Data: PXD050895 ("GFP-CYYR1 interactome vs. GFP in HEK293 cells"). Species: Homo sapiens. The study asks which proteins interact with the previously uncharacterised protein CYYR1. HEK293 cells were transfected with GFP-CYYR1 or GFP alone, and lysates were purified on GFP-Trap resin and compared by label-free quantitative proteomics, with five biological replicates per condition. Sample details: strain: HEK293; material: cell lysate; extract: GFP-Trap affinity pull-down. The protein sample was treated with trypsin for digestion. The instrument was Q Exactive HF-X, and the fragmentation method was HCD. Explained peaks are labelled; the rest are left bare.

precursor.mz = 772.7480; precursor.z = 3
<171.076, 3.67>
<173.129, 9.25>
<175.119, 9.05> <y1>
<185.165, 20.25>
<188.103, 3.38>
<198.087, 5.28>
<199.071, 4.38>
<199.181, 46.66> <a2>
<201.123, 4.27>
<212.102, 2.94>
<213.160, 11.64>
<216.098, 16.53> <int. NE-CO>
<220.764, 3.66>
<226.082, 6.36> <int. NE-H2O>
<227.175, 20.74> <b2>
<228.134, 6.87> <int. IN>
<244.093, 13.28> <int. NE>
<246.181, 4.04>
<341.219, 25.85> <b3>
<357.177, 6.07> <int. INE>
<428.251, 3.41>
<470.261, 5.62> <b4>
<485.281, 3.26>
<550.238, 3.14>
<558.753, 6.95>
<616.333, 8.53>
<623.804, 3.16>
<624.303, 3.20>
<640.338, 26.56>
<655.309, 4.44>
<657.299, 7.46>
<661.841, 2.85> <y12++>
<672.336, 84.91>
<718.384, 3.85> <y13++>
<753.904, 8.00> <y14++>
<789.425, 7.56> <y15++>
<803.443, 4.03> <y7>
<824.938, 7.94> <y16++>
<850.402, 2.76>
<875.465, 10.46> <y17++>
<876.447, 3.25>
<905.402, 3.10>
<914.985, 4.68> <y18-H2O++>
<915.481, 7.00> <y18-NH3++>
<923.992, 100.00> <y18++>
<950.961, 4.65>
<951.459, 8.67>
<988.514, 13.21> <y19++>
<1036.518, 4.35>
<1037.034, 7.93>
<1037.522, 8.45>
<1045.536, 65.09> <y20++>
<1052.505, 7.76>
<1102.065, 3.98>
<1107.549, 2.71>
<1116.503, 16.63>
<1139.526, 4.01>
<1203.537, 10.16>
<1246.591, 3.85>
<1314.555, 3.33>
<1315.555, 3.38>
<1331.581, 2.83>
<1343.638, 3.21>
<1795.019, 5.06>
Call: IINEPTAAAIAYGLDRTGKGER
Confidence in the match: firm
Formula: C100H166N30O33; Matched intensity: 54%; Cleavages seen: 11 of 21; Protein: Heat shock 70 kDa protein 1A (HSPA1A, P0DMV8); Position in protein: 172-193; Stretches of unproven order: A11-D15, R16-E21